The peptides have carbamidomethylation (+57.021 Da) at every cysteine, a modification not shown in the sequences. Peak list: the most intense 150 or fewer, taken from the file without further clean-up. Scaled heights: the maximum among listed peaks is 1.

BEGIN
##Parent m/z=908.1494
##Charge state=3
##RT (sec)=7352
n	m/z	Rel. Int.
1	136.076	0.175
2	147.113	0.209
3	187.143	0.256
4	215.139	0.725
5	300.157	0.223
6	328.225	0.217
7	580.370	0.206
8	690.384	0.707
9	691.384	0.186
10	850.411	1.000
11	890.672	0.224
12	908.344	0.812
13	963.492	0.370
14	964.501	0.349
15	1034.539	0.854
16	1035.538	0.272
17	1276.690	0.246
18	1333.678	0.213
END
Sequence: TLIYLAGSASAEVIADIALCPFEAVK, probability 90%
Mods: only the fixed ones; Elemental formula: C124H200N28O38S; Calculated mass: 2721.4299 Da; Error: -1.3 ppm; Explained intensity: 83%; Protein: Phosphorus transporter (LOC101258422, K4BDP2); Precursor neutral mass: 2721.426 Da
Fragment ions: 136.076 (imm. Y), 147.113 (y1), 187.143 (a2), 215.139 (b2), 300.157 (internal AEV), 328.225 (b3), 690.384 (y6), 691.384 (y6 iso1), 850.411 (y7), 963.492 (y8), 964.501 (y8 iso1), 1034.539 (y9), 1035.538 (y9 iso1), 1276.690 (b13), 1333.678 (y12)

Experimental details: Source organism: Solanum lycopersicum. Sample details: strain: Micro-Tom; material: stamens from 10 mm floral buds. For digestion, trypsin was used. The data come from Q Exactive.